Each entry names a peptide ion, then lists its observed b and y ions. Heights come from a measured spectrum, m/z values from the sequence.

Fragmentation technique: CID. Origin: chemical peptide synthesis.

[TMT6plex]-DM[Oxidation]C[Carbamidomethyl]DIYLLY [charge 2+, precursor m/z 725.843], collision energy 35
295.165 (27%) "y2", 571.313 (18%) "y4", 880.374 (45%) "b5", 1043.438 (64%) "b6",
1156.522 (100%) "b7"

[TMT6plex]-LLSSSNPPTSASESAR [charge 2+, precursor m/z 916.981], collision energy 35
333.188 (5%) "y3", 343.254 (19%) "b1", 456.338 (20%) "b2", 501.746 (2%) "y10²⁺",
543.370 (16%) "b3", 549.263 (4%) "y5", 602.284 (4%) "y12²⁺", 620.300 (5%) "y6",
630.402 (12%) "b4", 689.316 (5%) "y14²⁺", 707.332 (6%) "y7", 717.434 (16%) "b5",
808.380 (3%) "y8", 831.477 (88%) "b6", 905.432 (9%) "y9", 928.530 (4%) "b7",
1002.485 (100%) "y10", 1116.528 (18%) "y11", 1126.631 (4%) "b9", 1203.560 (16%) "y12",
1213.663 (2%) "b10", 1284.700 (3%) "b11", 1290.592 (16%) "y13", 1371.732 (2%) "b12",
1377.624 (27%) "y14", 1490.708 (21%) "y15", 1500.774 (5%) "b13", 1587.806 (1%) "b14",
1658.844 (2%) "b15"

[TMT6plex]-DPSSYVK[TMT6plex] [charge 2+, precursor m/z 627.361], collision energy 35
345.197 (69%) "b1", 376.276 (21%) "y1", 442.250 (1%) "b2", 455.266 (1%) "y6²⁺",
475.344 (11%) "y2", 529.282 (3%) "b3", 616.314 (3%) "b4", 638.407 (7%) "y3",
725.440 (8%) "y4", 779.377 (9%) "b5", 812.472 (4%) "y5", 878.446 (10%) "b6",
909.524 (100%) "y6"

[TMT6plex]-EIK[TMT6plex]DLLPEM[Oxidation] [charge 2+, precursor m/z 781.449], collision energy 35
295.096 (1%) "y2", 359.213 (3%) "b1", 392.149 (42%) "y3", 472.297 (4%) "b2",
472.794 (41%) "b4²⁺", 505.233 (4%) "y4", 529.337 (19%) "b5²⁺", 585.879 (100%) "b6²⁺",
618.317 (3%) "y5", 634.405 (8%) "b7²⁺", 698.926 (50%) "b8²⁺", 829.555 (3%) "b3",
944.582 (19%) "b4", 1057.666 (14%) "b5", 1090.602 (2%) "y7", 1170.750 (92%) "b6",
1203.686 (2%) "y8", 1396.845 (1%) "b8"

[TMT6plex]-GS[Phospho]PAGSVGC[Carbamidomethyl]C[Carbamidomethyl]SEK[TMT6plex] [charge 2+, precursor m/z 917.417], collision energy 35
287.192 (5%) "b1", 376.276 (10%) "y1", 454.190 (22%) "b2", 505.318 (4%) "y2",
592.350 (5%) "y3", 622.280 (12%) "b4", 679.301 (7%) "b5", 690.826 (3%) "y11²⁺",
752.381 (7%) "y4", 766.333 (1%) "b6", 865.402 (4%) "b7", 922.423 (1%) "b8",
969.433 (28%) "y6", 1068.502 (11%) "y7", 1082.454 (2%) "b9", 1155.534 (11%) "y8",
1212.555 (20%) "y9", 1242.485 (1%) "b10", 1283.592 (2%) "y10", 1380.645 (100%) "y11",
1458.559 (4%) "b12"

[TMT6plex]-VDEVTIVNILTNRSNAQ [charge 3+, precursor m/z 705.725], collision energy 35
218.114 (3%) "y2", 329.239 (2%) "b1", 332.156 (4%) "y3", 395.694 (1%) "y7²⁺",
419.188 (4%) "y4", 444.266 (4%) "b2", 452.236 (4%) "y8²⁺", 508.778 (3%) "y9²⁺",
565.799 (6%) "y10²⁺", 573.308 (4%) "b3", 575.290 (9%) "y5", 615.333 (24%) "y11²⁺",
671.875 (61%) "y12²⁺", 672.377 (29%) "b4", 689.333 (31%) "y6", 722.399 (2%) "y13²⁺",
771.934 (7%) "y14²⁺", 773.424 (14%) "b5", 790.380 (23%) "y7", 836.455 (6%) "y15²⁺",
848.993 (64%) "b13²⁺", 886.508 (20%) "b6", 892.509 (38%) "b14²⁺", 893.968 (7%) "y16²⁺",
903.464 (18%) "y8", 949.531 (65%) "b15²⁺", 985.577 (100%) "b7", 1016.548 (3%) "y9",
1099.620 (10%) "b8", 1130.591 (4%) "y10", 1212.704 (3%) "b9"

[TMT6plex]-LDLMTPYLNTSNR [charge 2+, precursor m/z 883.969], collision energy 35
343.254 (16%) "b1", 376.194 (3%) "y3", 458.281 (100%) "b2", 477.242 (3%) "y4",
571.365 (37%) "b3", 591.284 (8%) "y5", 702.406 (49%) "b4", 704.369 (8%) "y6",
803.453 (53%) "b5", 867.432 (4%) "y7", 900.506 (2%) "b6", 964.485 (82%) "y8",
1063.570 (16%) "b7", 1065.532 (42%) "y9", 1176.654 (14%) "b8", 1196.573 (35%) "y10",
1290.697 (6%) "b9", 1309.657 (72%) "y11", 1391.744 (3%) "b10", 1424.684 (32%) "y12",
1478.776 (1%) "b11", 1592.819 (7%) "b12"

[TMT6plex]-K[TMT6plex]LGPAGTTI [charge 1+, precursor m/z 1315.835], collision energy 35
559.309 (21%) "y6", 587.428 (100%) "b1", 616.330 (1%) "y7", 700.512 (72%) "b2",
729.414 (6%) "y8", 757.534 (52%) "b3", 854.586 (5%) "b4", 925.624 (48%) "b5",
982.645 (30%) "b6", 1083.693 (48%) "b7", 1184.740 (41%) "b8"

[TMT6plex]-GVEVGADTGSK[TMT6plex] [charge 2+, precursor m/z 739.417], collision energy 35
287.192 (10%) "b1", 376.276 (9%) "y1", 386.260 (16%) "b2", 463.308 (6%) "y2",
515.303 (59%) "b3", 520.329 (12%) "y3", 614.371 (26%) "b4", 621.377 (100%) "y4",
671.393 (16%) "b5", 742.430 (8%) "b6", 807.441 (9%) "y6", 857.457 (88%) "b7",
864.462 (49%) "y7", 958.504 (5%) "b8", 963.531 (32%) "y8", 1015.526 (4%) "b9",
1092.573 (16%) "y9", 1102.558 (5%) "b10", 1191.642 (4%) "y10"

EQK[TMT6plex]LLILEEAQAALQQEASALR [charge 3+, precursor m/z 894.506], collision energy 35
387.709 (10%) "y7²⁺", 446.272 (30%) "y4", 451.738 (10%) "y8²⁺", 517.309 (10%) "y5",
598.876 (10%) "b8²⁺", 646.352 (20%) "y6", 698.916 (20%) "b10²⁺", 728.450 (10%) "b4",
762.945 (10%) "b11²⁺", 774.410 (20%) "y7", 798.464 (100%) "b12²⁺", 807.908 (10%) "y15²⁺",
833.982 (60%) "b13²⁺", 841.534 (10%) "b5", 864.450 (30%) "y16²⁺", 902.469 (20%) "y8",
954.619 (10%) "b6", 1015.553 (10%) "y9", 1018.583 (20%) "b16²⁺", 1083.104 (50%) "b17²⁺",
1086.590 (20%) "y10", 1118.623 (30%) "b18²⁺", 1162.139 (10%) "b19²⁺", 1197.657 (10%) "b20²⁺",
1254.200 (50%) "b21²⁺"

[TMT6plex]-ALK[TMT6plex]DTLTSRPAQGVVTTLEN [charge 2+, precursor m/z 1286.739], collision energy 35
414.291 (1%) "b2", 736.889 (1%) "y14²⁺", 771.549 (10%) "b3", 806.993 (1%) "b11²⁺",
871.022 (7%) "b12²⁺", 886.576 (81%) "b4", 899.533 (7%) "b13²⁺", 949.067 (23%) "b14²⁺",
987.624 (5%) "b5", 998.601 (33%) "b15²⁺", 1031.537 (2%) "y10", 1049.125 (19%) "b16²⁺",
1080.097 (2%) "y18²⁺", 1099.649 (23%) "b17²⁺", 1100.708 (10%) "b6", 1128.589 (8%) "y11",
1136.639 (3%) "y19²⁺", 1156.191 (19%) "b18²⁺", 1201.756 (9%) "b7", 1220.712 (100%) "b19²⁺",
1288.788 (1%) "b8", 1371.723 (4%) "y13", 1444.889 (16%) "b9", 1472.770 (4%) "y14",
1585.854 (2%) "y15", 1612.979 (3%) "b11", 1686.902 (20%) "y16", 1741.037 (4%) "b12",
1801.929 (3%) "y17", 1897.127 (2%) "b14", 1996.196 (2%) "b15"

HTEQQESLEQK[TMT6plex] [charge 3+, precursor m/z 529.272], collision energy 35
239.114 (3%) "b2", 248.611 (10%) "b4²⁺", 252.671 (12%) "y2²⁺", 312.640 (3%) "b5²⁺",
317.192 (17%) "y3²⁺", 368.156 (4%) "b3", 373.734 (5%) "y4²⁺", 376.276 (81%) "y1",
377.162 (20%) "b6²⁺", 417.250 (8%) "y5²⁺", 420.678 (13%) "b7²⁺", 477.220 (20%) "b8²⁺",
481.771 (3%) "y6²⁺", 496.215 (15%) "b4", 504.334 (100%) "y2", 541.741 (42%) "b9²⁺",
545.801 (3%) "y7²⁺", 605.770 (32%) "b10²⁺", 609.830 (4%) "y8²⁺", 624.274 (12%) "b5",
633.377 (53%) "y3", 674.351 (1%) "y9²⁺", 724.875 (1%) "y10²⁺", 746.461 (5%) "y4",
753.316 (21%) "b6", 833.493 (3%) "y5", 840.348 (23%) "b7", 953.432 (23%) "b8",
1082.475 (8%) "b9"